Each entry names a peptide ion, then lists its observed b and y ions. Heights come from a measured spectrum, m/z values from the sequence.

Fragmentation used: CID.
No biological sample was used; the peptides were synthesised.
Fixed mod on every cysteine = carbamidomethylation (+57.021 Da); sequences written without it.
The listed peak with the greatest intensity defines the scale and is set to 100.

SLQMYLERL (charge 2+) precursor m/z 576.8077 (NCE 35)
201.123 4 b_2
265.668 1 y_4^2
288.203 11 y_2
329.182 9 b_3
347.200 1 y_5^2
412.720 1 y_6^2
417.246 16 y_3
460.222 8 b_4
476.750 42 y_7^2
511.260 100 b_8^2
530.330 20 y_4
533.292 1 y_8^2
623.286 9 b_5
693.393 25 y_5
736.370 8 b_6
824.433 26 y_6
865.412 5 b_7
952.492 12 y_7
1021.514 4 b_8

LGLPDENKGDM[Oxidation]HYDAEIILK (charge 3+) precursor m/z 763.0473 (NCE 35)
260.197 2 y_2
284.197 4 b_3
308.207 1 y_5^2
373.281 1 y_3
381.250 1 b_4
401.239 1 y_7^2
434.232 1 b_8^2
462.743 1 b_9^2
482.771 1 y_8^2
486.365 4 y_4
496.277 2 b_5
551.301 4 y_9^2
593.774 5 b_11^2
615.408 2 y_5
624.818 28 y_10^2
625.319 28 b_6
662.304 9 b_12^2
682.332 3 y_11^2
686.445 8 y_6
710.842 6 y_12^2
739.362 2 b_7
743.835 7 b_13^2
774.890 2 y_13^2
801.349 15 b_14^2
801.472 15 y_7
831.911 3 y_14^2
836.867 1 b_15^2
867.457 2 b_8
896.433 9 y_15^2
901.388 6 b_16^2
924.479 1 b_9
953.946 7 y_16^2
957.931 6 b_17^2
964.535 8 y_8
1002.473 100 y_17^2
1014.473 13 b_18^2
1039.505 18 b_10
1059.015 1 y_18^2
1071.015 8 b_19^2
1087.525 1 y_19^2
1101.594 4 y_9
1186.541 2 b_11
1248.629 1 y_10
1363.656 1 y_11
1420.678 1 y_12
1548.773 1 y_13

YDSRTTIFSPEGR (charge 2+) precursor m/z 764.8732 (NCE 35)
232.140 2 y_2
279.098 1 b_2
361.183 1 y_3
362.667 1 b_6^2
366.130 1 b_3
403.214 1 y_7^2
419.209 1 b_7^2
458.236 1 y_4
504.261 1 y_9^2
522.231 1 b_4
536.259 1 b_9^2
545.268 1 y_5
582.312 1 y_10^2
584.785 1 b_10^2
623.278 1 b_5
625.828 100 y_11^2
649.307 1 b_11^2
683.341 1 y_12^2
692.336 2 y_6
724.326 1 b_6
805.420 1 y_7
837.410 1 b_7
906.468 1 y_8
984.479 1 b_8
1007.516 2 y_9
1071.510 1 b_9
1163.617 1 y_10
1168.563 1 b_10
1250.649 1 y_11
1297.606 3 b_11
1354.627 1 b_12
1365.676 1 y_12

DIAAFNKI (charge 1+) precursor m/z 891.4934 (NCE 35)
260.197 4 y_2
300.155 38 b_3
371.193 58 b_4
374.240 44 y_3
518.261 67 b_5
521.308 55 y_4
592.345 81 y_5
632.304 51 b_6
663.382 81 y_6
760.399 34 b_7
776.466 100 y_7

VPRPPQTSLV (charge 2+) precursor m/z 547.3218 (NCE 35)
197.128 1 b_2
231.170 5 y_2
274.171 1 b_5^2
318.202 1 y_3
338.200 1 b_6^2
353.230 8 b_3
388.724 2 b_7^2
419.250 2 y_4
432.240 18 b_8^2
449.261 1 y_8^2
450.282 1 b_4
488.782 100 b_9^2
497.788 14 y_9^2
547.335 1 b_5
644.361 1 y_6
675.394 9 b_6
741.414 13 y_7
776.441 7 b_7
863.473 13 b_8
897.515 2 y_8
976.557 4 b_9
994.568 2 y_9

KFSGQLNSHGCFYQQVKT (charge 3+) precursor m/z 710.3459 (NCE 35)
238.147 1 y_4^2
248.160 6 y_2
276.171 2 b_2
302.177 1 y_5^2
331.187 1 b_6^2
347.229 2 y_3
363.203 1 b_3
388.208 1 b_7^2
420.224 2 b_4
457.243 2 y_7^2
475.287 2 y_4
500.254 6 b_9^2
528.765 5 b_10^2
537.258 2 y_8^2
548.283 2 b_5
603.346 3 y_5
608.780 9 b_11^2
634.298 7 y_10^2
661.367 4 b_6
677.814 2 y_11^2
682.314 17 b_12^2
734.836 2 y_12^2
763.846 18 b_13^2
766.409 5 y_6
775.410 3 b_7
791.378 4 y_13^2
827.875 24 b_14^2
855.407 3 y_14^2
862.442 5 b_8
883.918 20 y_15^2
891.904 50 b_15^2
913.478 6 y_7
927.434 56 y_16^2
941.439 100 b_16^2
999.501 4 b_9
1000.968 81 y_17^2
1005.486 6 b_17^2
1056.522 1 b_10
1073.508 3 y_8
1130.530 12 y_9
1216.553 1 b_11
1267.589 1 y_10
1354.621 1 y_11
1363.621 1 b_12
1468.664 1 y_12
1526.685 1 b_13
1581.748 1 y_13
1654.743 1 b_14

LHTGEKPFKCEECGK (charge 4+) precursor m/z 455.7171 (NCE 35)
147.113 1 y_1
182.586 1 y_3^2
204.134 1 y_2
205.113 2 b_4^2
247.107 1 y_4^2
251.150 33 b_2
269.635 1 b_5^2
304.130 1 y_7^3
304.164 1 b_8^3
311.629 1 y_5^2
352.198 4 b_3
353.153 1 y_8^3
364.165 7 y_3
391.644 8 y_6^2
400.206 1 b_10^3
409.219 1 b_4
428.202 41 y_10^3
443.220 1 b_11^3
455.691 1 y_7^2
455.743 1 b_8^2
471.216 1 y_11^3
486.234 1 b_12^3
490.223 1 y_12^3
493.208 5 y_4
529.226 7 y_8^2
538.262 11 b_5
539.578 4 b_13^3
558.585 12 b_14^3
569.592 18 y_14^3
577.752 100 y_9^2
622.250 3 y_5
641.800 3 y_10^2
664.327 1 b_11^2
666.357 7 b_6
706.321 1 y_11^2
728.848 1 b_12^2
734.832 3 y_12^2
763.410 1 b_7
782.281 6 y_6
785.355 1 y_13^2
808.863 1 b_13^2
837.374 1 b_14^2
910.376 2 y_7
910.478 2 b_8
1057.444 1 y_8
1154.497 1 y_9

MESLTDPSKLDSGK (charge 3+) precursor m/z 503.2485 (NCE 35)
147.113 1 y_1
204.134 1 y_2
260.142 1 y_5^2
261.090 13 b_2
291.166 5 y_3
324.190 1 y_6^2
348.122 2 b_3
367.706 1 y_7^2
406.193 1 y_4
416.232 29 y_8^2
461.206 1 b_4
473.746 2 y_9^2
519.277 1 y_5
524.269 4 y_10^2
551.776 1 b_10^2
562.254 1 b_5
580.812 7 y_11^2
609.290 4 b_11^2
624.328 100 y_12^2
647.372 1 y_6
652.806 1 b_12^2
677.281 4 b_6
681.316 2 b_13^2
688.849 32 y_13^2
734.404 1 y_7
774.334 1 b_7
831.457 3 y_8
861.366 1 b_8
989.461 1 b_9
1047.532 1 y_10

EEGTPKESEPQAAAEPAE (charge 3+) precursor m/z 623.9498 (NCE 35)
219.098 4 y_2
259.092 1 b_2
316.114 29 b_3
316.150 29 y_3
386.180 1 b_7^2
417.162 2 b_4
445.193 11 y_4
494.217 4 b_9^2
514.214 1 b_5
516.230 4 y_5
542.743 1 b_10^2
587.267 7 y_6
606.773 7 b_11^2
642.291 5 b_12^2
642.309 5 b_6
658.304 4 y_7
677.810 13 b_13^2
678.818 3 y_13^2
713.328 40 b_14^2
727.344 9 y_14^2
771.352 2 b_7
777.850 100 b_15^2
777.868 100 y_15^2
786.363 1 y_8
806.378 2 y_16^2
826.376 4 b_16^2
858.384 1 b_8
861.894 83 b_17^2
870.900 1 y_17^2
883.416 4 y_9
987.427 4 b_9
1012.458 1 y_10
1084.479 1 b_10
1099.490 1 y_11
1212.538 1 b_11
1228.533 1 y_12
1283.575 1 b_12
1354.612 1 b_13
1425.649 1 b_14